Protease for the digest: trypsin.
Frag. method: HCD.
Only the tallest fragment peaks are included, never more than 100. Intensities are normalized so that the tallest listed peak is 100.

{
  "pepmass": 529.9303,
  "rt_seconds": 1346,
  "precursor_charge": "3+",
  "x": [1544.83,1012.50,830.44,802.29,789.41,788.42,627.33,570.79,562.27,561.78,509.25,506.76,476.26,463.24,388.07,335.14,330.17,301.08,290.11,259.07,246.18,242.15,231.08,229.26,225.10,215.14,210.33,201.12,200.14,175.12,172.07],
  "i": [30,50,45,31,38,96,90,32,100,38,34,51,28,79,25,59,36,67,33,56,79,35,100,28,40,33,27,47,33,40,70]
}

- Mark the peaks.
  246.18 (y(2) +VK); 788.42 (y(7)); 463.24 (y(8)^2+ +H); 1012.50 (y(9) +S); 506.76 (y(9)^2+); 570.79 (y(10)^2+ +Q); 627.33 (y(11)^2+ +L); 172.07 (b(2) +NG); 335.14 (b(3) +Y); 561.78 (y(10)-18^2+); 562.27 (y(10)-17^2+); 225.10 (int. SH); 242.15 (int. LQ)

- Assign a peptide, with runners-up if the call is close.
  NGYLQSHGNLEEVK (confident)

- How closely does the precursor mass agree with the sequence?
  From the calculated m/z, 529.9302, an error of +0.1 ppm follows.

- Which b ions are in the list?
  b2 and b3.

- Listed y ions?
  y2, y7, y8, y9, y10 and y11.

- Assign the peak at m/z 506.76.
  m/z: 506.76 | Ion: y(9)^2+ | Description: the last 9 residues (SHGNLEEVK), charge 2+